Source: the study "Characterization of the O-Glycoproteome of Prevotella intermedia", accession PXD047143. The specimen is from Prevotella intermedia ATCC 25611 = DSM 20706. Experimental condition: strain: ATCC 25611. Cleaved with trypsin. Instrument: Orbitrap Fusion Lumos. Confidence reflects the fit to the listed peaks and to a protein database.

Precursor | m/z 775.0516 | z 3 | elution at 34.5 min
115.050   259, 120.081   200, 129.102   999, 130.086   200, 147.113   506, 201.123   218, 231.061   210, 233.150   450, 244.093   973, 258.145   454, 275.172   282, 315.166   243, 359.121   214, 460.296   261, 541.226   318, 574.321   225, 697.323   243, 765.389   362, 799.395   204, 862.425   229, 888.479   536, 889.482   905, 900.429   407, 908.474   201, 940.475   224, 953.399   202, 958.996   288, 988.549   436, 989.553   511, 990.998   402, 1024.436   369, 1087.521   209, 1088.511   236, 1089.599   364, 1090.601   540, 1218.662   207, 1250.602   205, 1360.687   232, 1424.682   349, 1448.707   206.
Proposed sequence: GGEVTGVGGGKPFREPTPYGM(ox)TL
Conf.: 0.85
Mods: oxidation on M21; Elemental formula: C102H159N27O33S; Monoisotopic mass: 2322.1314 Da; Precursor error: +0.7 ppm; Explained intensity: 34%; Bonds covered: 7 of 22; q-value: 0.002; Measured neutral mass: 2322.133 Da; Order taken from the database: G6-K11, P12-T17, P18-M21, T22-L23
Explained peaks: 233.150 y2 | 697.323 y6 | 1424.682 y12 | 940.475 y18++ | 990.998 y19++ | 115.050 b2 | 244.093 b3 | 1360.687 y12-CH4SO | 908.474 y18-CH4SO++ | 958.996 y19-CH4SO++ | 1087.521 b22-H2O++ | 258.145 int VTG | 315.166 int TGVG | 120.081 F immonium